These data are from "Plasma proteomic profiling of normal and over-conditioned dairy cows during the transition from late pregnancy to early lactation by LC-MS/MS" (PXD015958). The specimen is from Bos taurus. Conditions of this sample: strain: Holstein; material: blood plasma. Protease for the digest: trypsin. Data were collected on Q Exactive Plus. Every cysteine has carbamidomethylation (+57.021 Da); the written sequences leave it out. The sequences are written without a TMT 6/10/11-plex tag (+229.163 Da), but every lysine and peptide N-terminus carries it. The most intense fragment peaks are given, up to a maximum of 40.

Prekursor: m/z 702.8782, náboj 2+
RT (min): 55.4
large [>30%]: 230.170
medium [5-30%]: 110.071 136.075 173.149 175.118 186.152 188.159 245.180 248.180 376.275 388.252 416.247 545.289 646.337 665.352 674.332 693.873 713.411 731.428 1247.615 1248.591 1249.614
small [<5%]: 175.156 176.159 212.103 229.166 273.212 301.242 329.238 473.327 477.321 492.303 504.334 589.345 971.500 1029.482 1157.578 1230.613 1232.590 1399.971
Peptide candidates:
1) WEEP[Oxidation]NQK: likely
Assignments: 376.275 is y1, 504.334 is y2, 731.428 is y4, 416.247 is b1, 545.289 is b2, 674.332 is b3, 1029.482 is b6, 713.411 is y4-H2O, 971.500 is y6-H2O, 388.252 is a1, 646.337 is a3, 693.873 is precursor-H2O^2, 230.170 is tag ion